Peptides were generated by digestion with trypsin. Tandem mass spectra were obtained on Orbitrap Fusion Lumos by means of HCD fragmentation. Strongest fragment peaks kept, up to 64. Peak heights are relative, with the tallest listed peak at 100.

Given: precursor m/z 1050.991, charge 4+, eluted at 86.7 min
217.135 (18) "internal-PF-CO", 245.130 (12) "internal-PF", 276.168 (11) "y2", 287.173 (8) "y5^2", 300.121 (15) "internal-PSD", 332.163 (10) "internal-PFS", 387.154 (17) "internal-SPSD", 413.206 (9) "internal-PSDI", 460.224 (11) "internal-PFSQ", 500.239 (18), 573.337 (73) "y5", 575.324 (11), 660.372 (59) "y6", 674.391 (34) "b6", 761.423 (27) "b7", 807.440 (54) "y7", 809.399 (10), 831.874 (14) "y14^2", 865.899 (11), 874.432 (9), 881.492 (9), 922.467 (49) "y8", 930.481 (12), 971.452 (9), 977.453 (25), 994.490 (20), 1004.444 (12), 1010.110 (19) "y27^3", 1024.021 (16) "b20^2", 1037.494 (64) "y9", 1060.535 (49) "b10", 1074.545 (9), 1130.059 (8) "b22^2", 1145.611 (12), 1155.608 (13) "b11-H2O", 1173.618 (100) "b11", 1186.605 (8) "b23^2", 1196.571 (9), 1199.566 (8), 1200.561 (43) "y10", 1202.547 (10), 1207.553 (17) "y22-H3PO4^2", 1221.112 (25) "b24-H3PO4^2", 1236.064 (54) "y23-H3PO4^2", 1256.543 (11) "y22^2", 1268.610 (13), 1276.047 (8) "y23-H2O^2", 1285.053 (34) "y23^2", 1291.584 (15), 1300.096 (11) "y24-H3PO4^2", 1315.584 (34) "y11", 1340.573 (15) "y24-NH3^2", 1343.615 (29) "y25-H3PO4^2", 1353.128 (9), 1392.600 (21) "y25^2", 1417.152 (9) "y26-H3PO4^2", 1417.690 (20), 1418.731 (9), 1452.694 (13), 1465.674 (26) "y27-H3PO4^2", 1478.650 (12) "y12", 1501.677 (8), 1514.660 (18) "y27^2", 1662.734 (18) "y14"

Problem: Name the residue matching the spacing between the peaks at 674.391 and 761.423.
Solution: gap=87.032; residue=serine (S); residue mass=87.032

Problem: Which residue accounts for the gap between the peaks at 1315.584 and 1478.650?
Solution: Taking the difference yields 163.066, in agreement with tyrosine (Y), residue mass 163.063.

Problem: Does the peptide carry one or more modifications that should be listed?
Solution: Yes. Modification entry: phosphorylation on S24.

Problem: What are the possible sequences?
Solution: VKEFGISPSDIPFSQGGGSRPDLS(ph)PSYDYDDFSPSITR [0.98]

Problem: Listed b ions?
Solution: b6, b7, b10, b11, b20, b22 and b23.

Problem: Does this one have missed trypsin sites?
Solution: 1 left uncut: after K2.

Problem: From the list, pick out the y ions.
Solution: y2, y5, y6, y7, y8, y9, y10, y11, y12, y14, y22, y23, y25 and y27.